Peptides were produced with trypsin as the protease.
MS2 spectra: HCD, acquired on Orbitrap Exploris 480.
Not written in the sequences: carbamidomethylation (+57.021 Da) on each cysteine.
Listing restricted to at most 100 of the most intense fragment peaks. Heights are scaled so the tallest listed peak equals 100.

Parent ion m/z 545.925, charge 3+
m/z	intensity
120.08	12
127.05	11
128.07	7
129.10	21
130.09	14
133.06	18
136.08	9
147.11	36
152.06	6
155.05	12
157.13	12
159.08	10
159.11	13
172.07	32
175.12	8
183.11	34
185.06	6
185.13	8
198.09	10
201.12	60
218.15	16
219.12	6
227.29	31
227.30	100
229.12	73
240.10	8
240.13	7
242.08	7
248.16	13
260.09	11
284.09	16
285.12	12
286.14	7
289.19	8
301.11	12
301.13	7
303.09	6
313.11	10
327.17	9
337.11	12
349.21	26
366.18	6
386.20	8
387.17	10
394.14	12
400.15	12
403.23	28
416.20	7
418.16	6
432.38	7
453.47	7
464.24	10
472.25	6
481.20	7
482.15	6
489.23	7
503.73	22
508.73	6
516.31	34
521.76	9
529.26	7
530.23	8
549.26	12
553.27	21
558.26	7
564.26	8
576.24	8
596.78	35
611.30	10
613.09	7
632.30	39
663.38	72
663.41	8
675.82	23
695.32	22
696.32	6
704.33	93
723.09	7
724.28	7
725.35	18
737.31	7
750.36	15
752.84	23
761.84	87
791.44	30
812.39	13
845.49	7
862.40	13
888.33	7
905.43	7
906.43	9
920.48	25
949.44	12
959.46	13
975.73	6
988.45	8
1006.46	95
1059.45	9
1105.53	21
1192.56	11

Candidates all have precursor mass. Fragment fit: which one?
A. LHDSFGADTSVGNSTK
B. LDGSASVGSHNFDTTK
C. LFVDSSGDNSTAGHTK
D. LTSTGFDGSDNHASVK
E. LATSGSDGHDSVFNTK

Candidate B, LDGSASVGSHNFDTTK. Matches (b and y ions) = 4 for A, 20 for B, 3 for C, 2 for D and 5 for E.

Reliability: 0.99
Fragment ions:
- 120.08: imm. F
- 129.10: y1-18
- 130.09: y1-17
- 147.11: y1
- 159.08: SA internal
- 201.12: a2
- 229.12: b2
- 242.08: DGS-18 internal
- 248.16: y2
- 260.09: DGS internal
- 286.14: b3
- 349.21: y3
- 464.24: y4
- 503.73: y9^2
- 553.27: y10^2
- 596.78: y11^2
- 611.30: y5
- 632.30: y12^2
- 675.82: y13^2
- 695.32: y14-18^2
- 704.33: y14^2
- 725.35: y6
- 752.84: y15-18^2
- 761.84: y15^2
- 862.40: y7
- 949.44: y8
- 988.45: y9-18
- 1006.46: y9
- 1105.53: y10
- 1192.56: y11